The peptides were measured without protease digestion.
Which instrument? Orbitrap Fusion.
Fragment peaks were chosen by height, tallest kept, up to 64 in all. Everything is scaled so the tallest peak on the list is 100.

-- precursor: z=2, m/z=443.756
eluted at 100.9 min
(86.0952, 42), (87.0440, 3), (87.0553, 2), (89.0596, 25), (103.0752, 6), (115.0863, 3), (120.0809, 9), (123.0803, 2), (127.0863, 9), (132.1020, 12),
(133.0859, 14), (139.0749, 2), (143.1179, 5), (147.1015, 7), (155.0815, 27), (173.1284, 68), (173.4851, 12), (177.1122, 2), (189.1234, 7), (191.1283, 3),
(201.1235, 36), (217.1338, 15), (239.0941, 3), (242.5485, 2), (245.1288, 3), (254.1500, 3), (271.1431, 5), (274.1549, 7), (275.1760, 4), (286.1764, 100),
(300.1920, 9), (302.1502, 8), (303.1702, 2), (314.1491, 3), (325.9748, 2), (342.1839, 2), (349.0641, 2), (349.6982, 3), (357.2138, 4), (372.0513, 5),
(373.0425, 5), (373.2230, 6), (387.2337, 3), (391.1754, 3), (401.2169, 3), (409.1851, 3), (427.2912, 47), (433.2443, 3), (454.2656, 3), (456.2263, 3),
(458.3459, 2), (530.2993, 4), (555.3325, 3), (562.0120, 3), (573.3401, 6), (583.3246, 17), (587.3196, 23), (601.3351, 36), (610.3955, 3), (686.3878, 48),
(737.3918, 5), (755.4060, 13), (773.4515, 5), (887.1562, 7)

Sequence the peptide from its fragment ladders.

Precursor m/z 443.756, charge 2+, neutral mass 885.497 Da.

The y series is read from the C-terminus and starts from water plus a proton (19.018):
y1 132.1020: +113.0842 = L/I
y2 189.1234: +57.0214 = G
y3 286.1764: +97.0530 = P
y4 433.2443: +147.0679 = F
y5 530.2993: +97.0550 = P
y6 587.3196: +57.0203 = G
y7 686.3878: +99.0682 = V
Step from the final y ion to the whole peptide (MH+): 200.12 = maybe L/I + S, or T + V; order not shown

b series | from N-terminus | start H+ (1.007):
b2 201.1235: +200.1162 = maybe L/I + S, or T + V; order not shown
b3 300.1920: +99.0685 = V
b4 357.2138: +57.0218 = G
b5 454.2656: +97.0518 = P
b6 601.3351: +147.0695 = F
b8 755.4060: +154.0709 = maybe G + P; order not shown
MH+ minus water minus the last b ion: 113.09 = L/I

That gives (200.1162 Da)VGPFPGL; these steps do not settle the rest. Read L as L or I.

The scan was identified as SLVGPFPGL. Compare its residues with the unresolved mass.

Gap 200.1162 -> SL (200.116)
Total: 885.496 Da calculated, 885.497 Da from the precursor.

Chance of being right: 0.99
Peak labels: immonium L/I 86.0952 | immonium F 120.0809 | GP-28 internal 127.0863 | y1 132.1020 | GP internal 155.0815 | a2 173.1284 | y2 189.1234 | b2 201.1235 | PF-28 internal 217.1338 | PF internal 245.1288 | VGP internal 254.1500 | y3 286.1764 | b3 300.1920 | GPF internal 302.1502 | PFP internal 342.1839 | b4 357.2138 | VGPF internal 401.2169 | y4 433.2443 | b5 454.2656 | y5 530.2993 | a6 573.3401 | b6-18 583.3246 | y6 587.3196 | b6 601.3351 | y7 686.3878 | b8-18 737.3918 | b8 755.4060